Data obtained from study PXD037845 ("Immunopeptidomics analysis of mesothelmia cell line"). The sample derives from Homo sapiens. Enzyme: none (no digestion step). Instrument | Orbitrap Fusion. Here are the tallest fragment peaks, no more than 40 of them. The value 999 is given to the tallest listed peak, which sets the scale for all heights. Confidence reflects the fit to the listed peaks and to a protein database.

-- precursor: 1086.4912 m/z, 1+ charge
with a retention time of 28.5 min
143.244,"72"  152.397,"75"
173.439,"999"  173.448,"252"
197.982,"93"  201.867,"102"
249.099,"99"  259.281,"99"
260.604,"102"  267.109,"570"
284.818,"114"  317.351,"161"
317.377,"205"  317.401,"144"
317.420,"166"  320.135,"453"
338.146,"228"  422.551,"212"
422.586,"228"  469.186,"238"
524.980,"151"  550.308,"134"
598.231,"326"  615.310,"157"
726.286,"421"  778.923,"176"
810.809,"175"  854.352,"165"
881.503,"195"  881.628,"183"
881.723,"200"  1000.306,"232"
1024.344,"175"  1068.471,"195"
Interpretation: HEAMEQQTI (99%)
Monoisotopic mass: 1085.4812 Da
Residues whose order the peaks leave open: H1-E2, T8-I9
Identified fragments: [(267.109, "b2+ +HE"), (338.146, "b3+ +A"), (469.186, "b4+ +M"), (598.231, "b5+ +E"), (726.286, "b6+ +Q"), (854.352, "b7+ +Q"), (1068.471, "precursor-H2O+")]